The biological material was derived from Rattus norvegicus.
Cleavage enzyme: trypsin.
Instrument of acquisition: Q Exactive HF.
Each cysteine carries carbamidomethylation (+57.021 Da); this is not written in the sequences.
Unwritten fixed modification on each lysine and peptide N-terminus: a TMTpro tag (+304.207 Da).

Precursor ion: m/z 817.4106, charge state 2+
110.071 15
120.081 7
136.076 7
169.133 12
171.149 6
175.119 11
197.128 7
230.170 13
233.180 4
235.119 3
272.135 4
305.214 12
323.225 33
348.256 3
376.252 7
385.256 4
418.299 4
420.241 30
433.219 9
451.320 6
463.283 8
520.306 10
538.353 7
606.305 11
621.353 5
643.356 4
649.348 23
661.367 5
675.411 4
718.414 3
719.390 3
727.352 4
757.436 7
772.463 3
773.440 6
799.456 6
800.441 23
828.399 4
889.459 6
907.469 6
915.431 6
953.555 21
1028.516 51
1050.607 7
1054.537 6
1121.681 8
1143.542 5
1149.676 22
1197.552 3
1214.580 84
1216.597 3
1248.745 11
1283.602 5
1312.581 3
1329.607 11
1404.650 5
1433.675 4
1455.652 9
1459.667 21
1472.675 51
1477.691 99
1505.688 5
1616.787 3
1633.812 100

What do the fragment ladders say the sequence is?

For precursor m/z 817.4106 and charge 2+: neutral mass 1632.807 Da.

Beginning at water plus a proton (19.018), read the y ions from the C-terminus:
y1 175.119: +156.101 = R
y 727.352: +552.233 = a gap of unknown composition
y 828.399: +101.047 = T
y 915.431: +87.032 = S
y 1028.516: +113.085 = L/I
y 1143.542: +115.026 = D
y 1214.580: +71.038 = A
Last y ion to whole peptide (MH+): 419.23 = tentatively D, after taking off the terminal +304.21

b series, read from the N-terminus, starting from a proton (1.007):
b1 420.241: +419.234 = tentatively D, after taking off the terminal +304.21
b 606.305: +186.064 = a gap (could be W, or A + D, or E + G, in either order)
b 719.390: +113.085 = L/I
b 907.469: +188.079 = a gap (could be G + M, or S + T, in either order)
b 1054.537: +147.068 = F

The complement of y 175.119 lies 405.17 from b 1054.537: a gap of unknown composition

Putting the steps together: [419.234]ADLSTF[405.17]R. This is not a full sequence. Any L could be I.

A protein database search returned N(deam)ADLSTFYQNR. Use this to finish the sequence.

419.234 = (tmtpro)-N(deam) (calculated 419.234)
405.17 = YQN (calculated 405.165)
Calculated mass 1632.807 Da; observed 1632.807 Da.

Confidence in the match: 0.99
Interpreted peaks: 120.081 (Imm-F) | 136.076 (Imm-Y) | 175.119 (y1) | 272.135 (y2-NH3) | 305.214 (whole tag) | 420.241 (b1) | 463.283 (a2) | 606.305 (b3) | 719.390 (b4) | 727.352 (y5) | 828.399 (y6) | 889.459 (b6-H2O) | 907.469 (b6) | 915.431 (y7) | 1028.516 (y8) | 1054.537 (b7) | 1143.542 (y9) | 1197.552 (y10-NH3) | 1214.580 (y10) | 1633.812 (parent)